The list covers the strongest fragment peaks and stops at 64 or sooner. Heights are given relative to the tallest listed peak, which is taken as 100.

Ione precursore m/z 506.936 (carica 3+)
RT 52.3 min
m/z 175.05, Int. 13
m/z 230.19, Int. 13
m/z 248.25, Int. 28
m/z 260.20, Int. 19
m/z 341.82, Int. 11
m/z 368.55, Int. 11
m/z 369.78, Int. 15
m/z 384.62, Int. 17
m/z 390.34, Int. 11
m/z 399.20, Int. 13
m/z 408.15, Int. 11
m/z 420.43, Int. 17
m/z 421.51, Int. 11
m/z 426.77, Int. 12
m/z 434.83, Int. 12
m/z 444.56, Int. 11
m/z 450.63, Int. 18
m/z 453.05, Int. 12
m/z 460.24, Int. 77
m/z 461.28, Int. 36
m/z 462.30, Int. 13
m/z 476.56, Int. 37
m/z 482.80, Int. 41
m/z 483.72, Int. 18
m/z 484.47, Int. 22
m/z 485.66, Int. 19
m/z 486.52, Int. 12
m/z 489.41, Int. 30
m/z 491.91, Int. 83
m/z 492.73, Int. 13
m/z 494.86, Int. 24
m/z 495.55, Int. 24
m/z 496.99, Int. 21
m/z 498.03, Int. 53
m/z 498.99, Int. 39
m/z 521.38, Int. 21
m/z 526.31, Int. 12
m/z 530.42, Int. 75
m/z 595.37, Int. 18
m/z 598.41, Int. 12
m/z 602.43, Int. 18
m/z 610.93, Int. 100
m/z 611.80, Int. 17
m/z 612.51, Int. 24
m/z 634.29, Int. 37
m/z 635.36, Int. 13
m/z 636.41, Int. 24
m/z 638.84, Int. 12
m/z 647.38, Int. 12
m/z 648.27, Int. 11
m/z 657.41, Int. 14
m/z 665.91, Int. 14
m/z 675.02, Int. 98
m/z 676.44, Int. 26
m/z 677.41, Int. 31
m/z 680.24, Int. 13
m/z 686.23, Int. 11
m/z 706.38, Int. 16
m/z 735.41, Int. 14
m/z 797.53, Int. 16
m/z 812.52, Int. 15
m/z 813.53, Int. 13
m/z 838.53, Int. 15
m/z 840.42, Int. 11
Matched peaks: 175.05 -> y1 +R; 390.34 -> y3 +SK; 634.29 -> y5 +ED; 735.41 -> y6 +T; 496.99 -> y8++ +AW; 610.93 -> y10++ +DI; 675.02 -> y11++ +K; 598.41 -> b5; 635.36 -> y5 13C
Top hit: (+57.02)-IKDIAWTEDSKR
How sure: 80%
Alternative assignments: something else [20%]

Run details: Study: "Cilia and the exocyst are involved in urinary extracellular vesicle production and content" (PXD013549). Organism of origin: Canis lupus familiaris. Recorded for this sample: strain: MDCK; material: extracellular vesicles from conditioned medium; medium: MEM with 5% exosome-depleted FBS; extract: ultracentrifugation pellet, tryptic digest. The proteins underwent trypsin digestion. What were the spectra measured on? LTQ Orbitrap Elite. Fragment m/z values are accurate only to about 0.5.